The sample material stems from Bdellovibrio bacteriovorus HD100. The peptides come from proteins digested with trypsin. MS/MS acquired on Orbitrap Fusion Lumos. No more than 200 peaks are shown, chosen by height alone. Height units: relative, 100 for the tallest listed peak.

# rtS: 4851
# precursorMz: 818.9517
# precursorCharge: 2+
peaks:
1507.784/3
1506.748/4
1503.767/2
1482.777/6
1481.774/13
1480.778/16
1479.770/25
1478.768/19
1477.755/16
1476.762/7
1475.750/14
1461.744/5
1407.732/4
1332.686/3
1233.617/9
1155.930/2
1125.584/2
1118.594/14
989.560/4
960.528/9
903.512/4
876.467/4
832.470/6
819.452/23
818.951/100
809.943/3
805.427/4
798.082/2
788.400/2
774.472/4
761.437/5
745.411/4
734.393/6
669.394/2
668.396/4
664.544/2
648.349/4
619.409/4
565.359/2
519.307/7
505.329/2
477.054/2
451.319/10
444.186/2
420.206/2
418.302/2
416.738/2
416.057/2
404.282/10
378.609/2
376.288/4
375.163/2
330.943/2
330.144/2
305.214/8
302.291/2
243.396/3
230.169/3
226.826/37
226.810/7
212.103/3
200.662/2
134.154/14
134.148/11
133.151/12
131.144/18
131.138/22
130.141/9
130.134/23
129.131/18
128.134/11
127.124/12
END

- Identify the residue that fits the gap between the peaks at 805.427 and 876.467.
  Gap 71.040: alanine (A), residue mass 71.037.

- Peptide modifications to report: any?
  Affirmative: a TMTpro tag on the N-terminus.

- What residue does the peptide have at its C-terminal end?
  Arginine, symbol R.

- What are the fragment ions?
  reporter 127.124
reporter 128.134
reporter 129.131
reporter 130.134
reporter 130.141
reporter 131.138
reporter 131.144
reporter 133.151
reporter 134.148
reporter 134.154
tag ion 305.214
a1 376.288
b1 404.282
b2 519.307
b3 648.349
y8 734.393
b4 761.437
y9-NH3 788.400
y9 805.427
precursor-H2O^2+ 809.943
precursor^2+ 818.951
precursor^2+ 13C 819.452
b5 832.470
y10 876.467
b6 903.512
b7 960.528
y11 989.560
y12 1118.594
y13 1233.617

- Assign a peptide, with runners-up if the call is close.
  [+304.2071]-VDELAAGIGAFGGR
ID confidence: 0.95